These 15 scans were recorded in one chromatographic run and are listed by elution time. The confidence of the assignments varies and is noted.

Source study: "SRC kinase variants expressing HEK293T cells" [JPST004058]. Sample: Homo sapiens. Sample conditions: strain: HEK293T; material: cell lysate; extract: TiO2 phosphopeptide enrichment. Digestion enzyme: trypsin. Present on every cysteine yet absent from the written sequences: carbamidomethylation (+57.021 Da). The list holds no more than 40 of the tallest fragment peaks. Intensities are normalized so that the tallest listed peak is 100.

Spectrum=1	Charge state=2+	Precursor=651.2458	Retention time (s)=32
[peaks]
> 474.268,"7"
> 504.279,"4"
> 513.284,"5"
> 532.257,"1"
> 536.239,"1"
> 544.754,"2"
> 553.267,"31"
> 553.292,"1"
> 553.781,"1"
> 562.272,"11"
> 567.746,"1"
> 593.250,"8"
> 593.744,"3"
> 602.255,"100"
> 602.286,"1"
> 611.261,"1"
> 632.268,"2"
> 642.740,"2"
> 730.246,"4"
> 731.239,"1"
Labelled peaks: y4 = 474.27; y8^2 = 567.75; b5-H3PO4 = 730.25; p-H3PO4^2 = 602.26; p-NH3^2 = 642.74
Ranked matches:
#1 S(ph)RS(ph)RT(ph)PTTR [low]

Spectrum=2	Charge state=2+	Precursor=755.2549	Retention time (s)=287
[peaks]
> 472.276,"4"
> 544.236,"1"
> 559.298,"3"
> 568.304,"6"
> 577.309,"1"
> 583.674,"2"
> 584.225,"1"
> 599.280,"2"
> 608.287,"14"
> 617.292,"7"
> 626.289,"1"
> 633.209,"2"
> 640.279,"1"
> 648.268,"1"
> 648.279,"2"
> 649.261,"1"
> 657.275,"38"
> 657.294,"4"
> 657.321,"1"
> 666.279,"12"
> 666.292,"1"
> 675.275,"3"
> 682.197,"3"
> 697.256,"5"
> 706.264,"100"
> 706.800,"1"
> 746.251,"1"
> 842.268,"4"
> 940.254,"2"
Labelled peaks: y4 = 472.28; b10^2 = 682.20; b7-H3PO4 = 940.25; b9-H3PO4^2 = 583.67; b10-H3PO4^2 = 633.21; p-H3PO4^2 = 706.26; p-H2O^2 = 746.25
Ranked matches:
#1 RS(ph)RS(ph)GS(ph)S(ph)PEVK [medium]

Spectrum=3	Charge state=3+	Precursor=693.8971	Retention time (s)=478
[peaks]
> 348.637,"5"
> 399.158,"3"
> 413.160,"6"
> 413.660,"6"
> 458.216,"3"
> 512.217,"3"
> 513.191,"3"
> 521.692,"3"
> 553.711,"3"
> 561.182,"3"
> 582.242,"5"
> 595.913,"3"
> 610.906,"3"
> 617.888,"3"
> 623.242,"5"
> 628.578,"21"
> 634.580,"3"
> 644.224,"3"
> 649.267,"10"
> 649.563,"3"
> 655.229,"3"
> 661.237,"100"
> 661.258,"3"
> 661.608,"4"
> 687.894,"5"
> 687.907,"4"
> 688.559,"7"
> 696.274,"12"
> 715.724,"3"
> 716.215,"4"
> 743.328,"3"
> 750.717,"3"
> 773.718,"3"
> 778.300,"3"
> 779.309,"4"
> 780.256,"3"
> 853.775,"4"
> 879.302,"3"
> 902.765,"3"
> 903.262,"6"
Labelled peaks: y5 = 649.27; y6 +E = 778.30; b5 = 696.27; b5^2 = 348.64; b6^2 +E = 413.16; b8^2 +S(ph)E = 561.18; b10^2 +T(ph)E = 716.22; b11^2 +D = 773.72; b13^2 +EE = 902.77; b13-H3PO4^2 = 853.78; p-H3PO4^3 = 661.24; p-H2O^3 = 687.89; b13^2+i = 903.26
Ranked matches:
#1 KRS(ph)EDES(ph)ET(ph)EDEEEK [high]
Elemental formula: C71H117N20O46P3
Error: +2.5 ppm
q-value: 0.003

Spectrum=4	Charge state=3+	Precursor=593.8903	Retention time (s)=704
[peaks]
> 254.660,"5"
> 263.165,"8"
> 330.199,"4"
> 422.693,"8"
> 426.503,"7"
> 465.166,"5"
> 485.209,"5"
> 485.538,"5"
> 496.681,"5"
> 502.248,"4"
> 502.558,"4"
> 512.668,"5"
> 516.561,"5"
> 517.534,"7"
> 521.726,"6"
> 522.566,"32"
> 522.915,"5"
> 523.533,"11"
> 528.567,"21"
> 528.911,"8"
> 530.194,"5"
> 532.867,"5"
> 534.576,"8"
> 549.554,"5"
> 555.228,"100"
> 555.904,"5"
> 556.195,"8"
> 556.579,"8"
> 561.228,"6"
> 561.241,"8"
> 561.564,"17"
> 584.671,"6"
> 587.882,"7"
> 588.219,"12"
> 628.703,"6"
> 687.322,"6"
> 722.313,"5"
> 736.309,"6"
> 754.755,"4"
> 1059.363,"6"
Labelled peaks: y4^2 = 263.17; y9^2 = 628.70; y13^3 = 556.20; b12^2 = 754.76; b7-H3PO4 = 722.31; p-H3PO4^3 = 561.23; p-H2O^3 = 587.88; p-NH3^3 = 588.22
Ranked matches:
#1 LSGEHS(ph)ES(ph)ST(ph)PRPR [very low]
#2 LSGEHS(ph)ESS(ph)T(ph)PRPR [very low]
#3 LSGEHS(ph)ES(ph)S(ph)TPRPR [very low]
#4 LSGEHSES(ph)S(ph)T(ph)PRPR [very low]
Positional isomers that this scan does not fully resolve.

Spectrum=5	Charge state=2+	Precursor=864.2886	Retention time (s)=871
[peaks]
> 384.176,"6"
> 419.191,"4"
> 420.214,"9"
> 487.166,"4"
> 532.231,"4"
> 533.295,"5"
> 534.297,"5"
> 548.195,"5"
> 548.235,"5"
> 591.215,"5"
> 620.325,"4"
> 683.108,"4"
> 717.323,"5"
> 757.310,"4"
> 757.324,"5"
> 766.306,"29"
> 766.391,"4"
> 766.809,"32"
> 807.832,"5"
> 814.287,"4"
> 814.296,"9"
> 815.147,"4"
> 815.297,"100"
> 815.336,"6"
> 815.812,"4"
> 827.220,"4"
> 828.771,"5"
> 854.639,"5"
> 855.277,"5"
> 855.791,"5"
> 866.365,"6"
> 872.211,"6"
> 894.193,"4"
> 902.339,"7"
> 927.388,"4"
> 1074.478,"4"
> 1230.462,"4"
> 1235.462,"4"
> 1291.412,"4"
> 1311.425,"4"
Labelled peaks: y4 = 420.21; y5 +I = 533.30; y6 +S = 620.33; y8 +S(ph)D = 902.34; b3 +RY(ph)S = 487.17; y12-H3PO4 = 1230.46; y12-NH3 = 1311.43; p-H3PO4^2 = 815.30; p-H2O^2 = 855.28
Ranked matches:
#1 RY(ph)SGS(ph)DS(ph)DSISEGK [very low]
#2 RYS(ph)GS(ph)DS(ph)DSISEGK [very low]
#3 RY(ph)S(ph)GSDS(ph)DSISEGK [very low]
Positional isomers that this scan does not fully resolve.

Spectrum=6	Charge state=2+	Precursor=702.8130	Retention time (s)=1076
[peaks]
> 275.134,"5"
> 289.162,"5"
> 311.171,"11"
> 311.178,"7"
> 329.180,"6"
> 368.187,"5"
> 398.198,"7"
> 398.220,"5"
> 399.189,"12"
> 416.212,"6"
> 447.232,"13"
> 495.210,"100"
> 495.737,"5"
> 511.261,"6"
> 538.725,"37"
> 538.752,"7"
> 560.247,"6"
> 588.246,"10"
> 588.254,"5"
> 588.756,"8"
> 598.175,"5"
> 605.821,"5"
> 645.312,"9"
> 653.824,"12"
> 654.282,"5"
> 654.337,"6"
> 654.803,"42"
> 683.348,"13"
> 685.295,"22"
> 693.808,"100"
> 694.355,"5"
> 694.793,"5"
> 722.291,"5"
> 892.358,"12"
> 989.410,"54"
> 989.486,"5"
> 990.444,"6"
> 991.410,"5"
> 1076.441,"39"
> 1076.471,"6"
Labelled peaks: y2 +NR = 289.16; y4 +SA = 447.23; y7 +Y(ph)TT = 892.36; y8 +P = 989.41; y8^2 = 495.21; y9 +S = 1076.44; y9^2 = 538.73; b3 +QSL = 329.18; b4 +S = 416.21; b3-H2O = 311.17; b4-NH3 = 399.19; p-H3PO4^2 = 653.82; p-H2O^2 = 693.81
Ranked matches:
#1 QSLSPY(ph)TTSANR [fairly high]
Elemental formula: C55H90N17O24P
Error: +2.3 ppm
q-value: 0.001

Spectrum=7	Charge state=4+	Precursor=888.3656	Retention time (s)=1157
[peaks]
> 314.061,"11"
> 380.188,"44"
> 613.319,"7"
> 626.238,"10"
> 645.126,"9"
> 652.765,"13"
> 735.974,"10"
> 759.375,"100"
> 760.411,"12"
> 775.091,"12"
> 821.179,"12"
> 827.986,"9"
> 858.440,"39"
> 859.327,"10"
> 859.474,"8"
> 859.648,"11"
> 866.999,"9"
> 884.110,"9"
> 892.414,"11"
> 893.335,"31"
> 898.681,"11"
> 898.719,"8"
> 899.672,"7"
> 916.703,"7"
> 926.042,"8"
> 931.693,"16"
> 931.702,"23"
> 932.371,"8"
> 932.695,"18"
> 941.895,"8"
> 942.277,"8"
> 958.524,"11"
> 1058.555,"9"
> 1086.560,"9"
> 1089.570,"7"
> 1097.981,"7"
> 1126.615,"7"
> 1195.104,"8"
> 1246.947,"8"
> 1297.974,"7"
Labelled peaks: y7 = 759.38; y7^2 = 380.19; y8 +V = 858.44; y10 +TV = 1058.56; b5 = 626.24; b23^2 = 1246.95; y12-H2O^2 = 613.32; p-NH3^4 = 884.11
Ranked matches:
#1 S(ph)SSQRS(ph)PS(ph)PGPNHTSNSSNASNATVVPQNSSAR [very low]
#2 S(ph)SSQRS(ph)PSPGPNHTSNSSNAS(ph)NATVVPQNSSAR [very low]
Positional isomers that this scan does not fully resolve.

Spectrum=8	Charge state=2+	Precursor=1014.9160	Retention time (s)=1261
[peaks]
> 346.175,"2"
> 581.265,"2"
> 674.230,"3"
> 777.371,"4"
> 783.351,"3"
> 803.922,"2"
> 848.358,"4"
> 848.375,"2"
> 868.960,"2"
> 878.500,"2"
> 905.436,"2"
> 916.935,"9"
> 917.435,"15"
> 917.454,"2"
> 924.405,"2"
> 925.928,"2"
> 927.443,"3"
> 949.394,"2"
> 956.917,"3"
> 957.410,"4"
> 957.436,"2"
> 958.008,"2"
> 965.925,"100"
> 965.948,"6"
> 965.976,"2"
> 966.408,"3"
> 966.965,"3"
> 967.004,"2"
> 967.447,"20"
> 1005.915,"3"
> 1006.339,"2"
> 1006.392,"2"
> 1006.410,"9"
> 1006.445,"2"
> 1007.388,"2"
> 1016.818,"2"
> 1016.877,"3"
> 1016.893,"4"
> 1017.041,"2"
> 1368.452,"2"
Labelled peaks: no assignments
Ranked matches: no confident match

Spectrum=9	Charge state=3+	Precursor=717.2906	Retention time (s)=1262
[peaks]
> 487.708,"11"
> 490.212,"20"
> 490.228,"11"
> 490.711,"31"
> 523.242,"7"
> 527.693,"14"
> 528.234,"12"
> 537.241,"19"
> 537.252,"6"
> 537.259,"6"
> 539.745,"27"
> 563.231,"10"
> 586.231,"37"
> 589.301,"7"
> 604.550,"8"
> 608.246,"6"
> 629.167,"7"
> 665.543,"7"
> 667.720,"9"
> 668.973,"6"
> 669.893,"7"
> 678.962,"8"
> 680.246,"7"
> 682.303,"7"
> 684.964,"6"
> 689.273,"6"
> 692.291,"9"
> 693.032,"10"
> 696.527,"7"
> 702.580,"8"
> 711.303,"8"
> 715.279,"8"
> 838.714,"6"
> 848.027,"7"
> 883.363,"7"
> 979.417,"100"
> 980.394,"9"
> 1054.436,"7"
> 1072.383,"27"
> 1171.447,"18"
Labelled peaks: no assignments
Ranked matches: no confident match

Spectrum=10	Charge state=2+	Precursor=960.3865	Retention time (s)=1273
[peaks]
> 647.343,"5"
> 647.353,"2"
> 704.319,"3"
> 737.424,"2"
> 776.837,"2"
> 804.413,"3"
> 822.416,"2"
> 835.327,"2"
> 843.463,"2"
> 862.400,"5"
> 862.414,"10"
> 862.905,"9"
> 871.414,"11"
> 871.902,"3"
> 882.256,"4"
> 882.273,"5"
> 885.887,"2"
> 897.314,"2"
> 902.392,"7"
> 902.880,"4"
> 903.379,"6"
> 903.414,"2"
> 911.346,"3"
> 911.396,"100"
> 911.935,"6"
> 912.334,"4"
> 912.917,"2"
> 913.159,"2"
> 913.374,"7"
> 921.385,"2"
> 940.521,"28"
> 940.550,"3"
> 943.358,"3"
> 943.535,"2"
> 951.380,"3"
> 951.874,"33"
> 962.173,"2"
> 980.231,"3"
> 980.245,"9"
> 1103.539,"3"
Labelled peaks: y6 = 647.34; y8 +PV = 843.46; y9 +P = 940.52; b7 = 980.25; y10-H2O = 1103.54; b7-H3PO4 = 882.27; p-H3PO4^2 = 911.40; p-H2O^2 = 951.38; p-NH3^2 = 951.87
Ranked matches:
#1 NHS(ph)GS(ph)RT(ph)PPVALNSSR [very low]

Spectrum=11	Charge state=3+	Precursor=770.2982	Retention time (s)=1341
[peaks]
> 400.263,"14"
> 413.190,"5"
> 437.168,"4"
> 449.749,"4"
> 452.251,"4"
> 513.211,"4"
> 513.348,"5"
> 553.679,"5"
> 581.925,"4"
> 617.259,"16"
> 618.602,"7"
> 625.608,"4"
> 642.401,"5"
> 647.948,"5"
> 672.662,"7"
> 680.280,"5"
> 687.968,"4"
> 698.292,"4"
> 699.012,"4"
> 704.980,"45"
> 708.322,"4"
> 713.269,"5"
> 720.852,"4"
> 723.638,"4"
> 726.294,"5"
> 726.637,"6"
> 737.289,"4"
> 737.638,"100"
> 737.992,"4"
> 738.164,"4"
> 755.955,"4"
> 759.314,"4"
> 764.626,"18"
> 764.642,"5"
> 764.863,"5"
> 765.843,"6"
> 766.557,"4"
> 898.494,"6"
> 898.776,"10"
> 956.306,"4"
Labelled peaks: no assignments
Ranked matches: no reliable match

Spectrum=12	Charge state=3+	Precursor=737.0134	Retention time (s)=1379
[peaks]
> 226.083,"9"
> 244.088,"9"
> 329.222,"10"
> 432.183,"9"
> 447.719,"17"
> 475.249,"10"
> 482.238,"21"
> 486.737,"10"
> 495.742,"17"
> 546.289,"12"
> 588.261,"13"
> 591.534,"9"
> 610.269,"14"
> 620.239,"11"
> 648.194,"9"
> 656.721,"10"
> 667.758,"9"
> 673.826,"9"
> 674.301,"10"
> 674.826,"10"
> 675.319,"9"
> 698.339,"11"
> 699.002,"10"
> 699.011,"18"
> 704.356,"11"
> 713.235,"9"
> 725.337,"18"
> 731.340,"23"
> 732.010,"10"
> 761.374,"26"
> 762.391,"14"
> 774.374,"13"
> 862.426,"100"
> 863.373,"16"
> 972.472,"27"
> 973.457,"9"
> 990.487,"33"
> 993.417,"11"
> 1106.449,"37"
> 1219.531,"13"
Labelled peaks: y4 = 475.25; y5 +A = 546.29; y7 +SQ = 761.37; y8 +T = 862.43; y9 +Q = 990.49; y9^2 = 495.74; y12^2 +ENI = 673.83; b8 = 863.37; b10 +EN = 1106.45; b11 +I = 1219.53; y9-H2O = 972.47; y9-NH3 = 973.46; y9-H2O^2 = 486.74; b5-H3PO4 = 482.24; p-H3PO4^3 = 704.36; p-NH3^3 = 731.34
Ranked matches:
#1 VAQNS(ph)PSVENIQTSQAEQAK [fairly high]
#2 VAQNSPS(ph)VENIQTSQAEQAK [very low]
Positional isomers that this scan does not fully resolve.
Elemental formula: C87H146N27O38P
Error: +5.6 ppm

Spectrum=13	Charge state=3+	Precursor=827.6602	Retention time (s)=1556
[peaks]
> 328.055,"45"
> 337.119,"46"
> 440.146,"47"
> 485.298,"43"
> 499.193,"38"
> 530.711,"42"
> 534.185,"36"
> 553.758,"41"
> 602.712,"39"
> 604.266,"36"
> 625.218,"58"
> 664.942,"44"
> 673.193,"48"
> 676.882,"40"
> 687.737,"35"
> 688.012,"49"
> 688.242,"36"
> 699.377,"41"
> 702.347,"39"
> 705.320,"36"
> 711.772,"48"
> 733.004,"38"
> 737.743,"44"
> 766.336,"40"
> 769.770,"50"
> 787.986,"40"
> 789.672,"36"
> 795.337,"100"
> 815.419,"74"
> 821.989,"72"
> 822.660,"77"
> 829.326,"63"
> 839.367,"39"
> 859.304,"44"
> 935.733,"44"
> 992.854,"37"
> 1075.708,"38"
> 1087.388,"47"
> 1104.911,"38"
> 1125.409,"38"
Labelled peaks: no assignments
Ranked matches: unassigned

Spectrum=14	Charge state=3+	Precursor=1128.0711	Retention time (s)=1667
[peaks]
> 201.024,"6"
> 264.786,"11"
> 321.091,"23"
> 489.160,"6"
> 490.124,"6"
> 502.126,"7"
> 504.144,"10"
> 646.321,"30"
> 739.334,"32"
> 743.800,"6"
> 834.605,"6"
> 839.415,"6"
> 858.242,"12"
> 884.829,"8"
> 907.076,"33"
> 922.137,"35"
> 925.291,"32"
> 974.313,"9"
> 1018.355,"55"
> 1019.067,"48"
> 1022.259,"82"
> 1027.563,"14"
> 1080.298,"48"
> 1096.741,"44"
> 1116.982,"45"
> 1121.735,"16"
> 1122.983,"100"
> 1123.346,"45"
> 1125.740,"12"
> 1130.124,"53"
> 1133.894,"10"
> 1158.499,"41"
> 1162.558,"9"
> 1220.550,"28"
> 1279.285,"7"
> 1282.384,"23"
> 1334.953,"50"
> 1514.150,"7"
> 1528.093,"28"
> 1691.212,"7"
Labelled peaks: no assignments
Ranked matches: unidentified

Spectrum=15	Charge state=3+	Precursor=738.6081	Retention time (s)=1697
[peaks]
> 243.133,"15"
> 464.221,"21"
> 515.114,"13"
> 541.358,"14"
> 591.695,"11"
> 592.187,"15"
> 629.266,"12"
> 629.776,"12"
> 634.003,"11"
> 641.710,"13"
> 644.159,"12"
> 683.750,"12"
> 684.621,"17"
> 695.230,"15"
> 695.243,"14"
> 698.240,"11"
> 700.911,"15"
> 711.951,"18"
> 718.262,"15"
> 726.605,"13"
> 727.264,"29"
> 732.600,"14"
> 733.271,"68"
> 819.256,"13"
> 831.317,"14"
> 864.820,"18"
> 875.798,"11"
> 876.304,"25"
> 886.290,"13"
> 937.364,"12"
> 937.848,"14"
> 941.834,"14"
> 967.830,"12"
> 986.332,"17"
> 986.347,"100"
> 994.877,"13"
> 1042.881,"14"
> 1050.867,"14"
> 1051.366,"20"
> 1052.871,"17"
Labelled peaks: y4 = 464.22; y10^2 = 629.27; y13^2 +NY(ph)N = 864.82; y14^2 +Y(ph) = 986.35; y15^2 +E = 1050.87; y15^3 = 700.91; b2 +LE = 243.13; b11^2 = 819.26; b12^2 +I = 875.80; b14-H2O^2 = 967.83; p-H2O^3 = 732.60; y15^2+i = 1051.37
Ranked matches:
#1 LEY(ph)NY(ph)NSHNVY(ph)IMADK [low]